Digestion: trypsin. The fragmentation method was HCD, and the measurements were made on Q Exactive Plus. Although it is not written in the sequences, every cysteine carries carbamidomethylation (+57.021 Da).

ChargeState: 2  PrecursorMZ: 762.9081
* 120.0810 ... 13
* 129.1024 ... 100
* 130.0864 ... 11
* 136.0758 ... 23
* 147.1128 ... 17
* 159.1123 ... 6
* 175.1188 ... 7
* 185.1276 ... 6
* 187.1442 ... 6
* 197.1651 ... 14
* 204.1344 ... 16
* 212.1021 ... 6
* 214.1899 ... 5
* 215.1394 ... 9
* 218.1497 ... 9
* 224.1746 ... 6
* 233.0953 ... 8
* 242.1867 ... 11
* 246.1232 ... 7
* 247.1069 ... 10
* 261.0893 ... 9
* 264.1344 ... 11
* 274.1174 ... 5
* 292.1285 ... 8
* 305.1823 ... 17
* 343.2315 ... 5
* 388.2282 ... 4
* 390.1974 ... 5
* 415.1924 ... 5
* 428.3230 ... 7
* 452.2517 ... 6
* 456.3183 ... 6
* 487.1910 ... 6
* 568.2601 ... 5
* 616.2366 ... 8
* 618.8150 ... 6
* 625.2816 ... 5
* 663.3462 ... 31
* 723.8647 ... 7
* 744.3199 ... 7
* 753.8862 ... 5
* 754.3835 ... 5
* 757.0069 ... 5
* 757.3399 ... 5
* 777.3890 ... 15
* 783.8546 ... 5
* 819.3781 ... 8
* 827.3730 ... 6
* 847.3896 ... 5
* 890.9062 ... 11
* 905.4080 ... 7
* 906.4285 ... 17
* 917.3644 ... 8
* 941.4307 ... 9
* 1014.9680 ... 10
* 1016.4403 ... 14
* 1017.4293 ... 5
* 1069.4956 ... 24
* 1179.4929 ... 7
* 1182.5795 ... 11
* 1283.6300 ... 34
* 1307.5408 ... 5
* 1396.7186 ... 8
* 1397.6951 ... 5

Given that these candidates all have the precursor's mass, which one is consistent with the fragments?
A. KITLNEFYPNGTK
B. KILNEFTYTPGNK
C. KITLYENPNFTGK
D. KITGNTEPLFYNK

C = KITLYENPNFTGK.

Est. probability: 99%
Labelled peaks:
| m/z | ion |
|---|---|
| 129.10 | y(1)-H2O |
| 1283.63 | y(11) |
| 663.35 | y(6) |
| 1069.50 | y(9) |
| 136.08 | Imm-Y |
| 305.18 | y(3) |
| 906.43 | y(8) |
| 147.11 | y(1) |
| 204.13 | y(2) |
| 777.39 | y(7) |
| 120.08 | Imm-F |
| 130.09 | y(1)-NH3 |
| 242.19 | b(2) |
| 1182.58 | y(10) |
| 215.14 | int. IT |
| 1396.72 | y(12) |
| 428.32 | a(4) |
| 187.14 | int. IT-CO |
| 456.32 | b(4) |
| 452.25 | y(4) |
| 224.17 | b(2)-H2O |
| 212.10 | int. NP |
| 214.19 | a(2) |
| 343.23 | b(3) |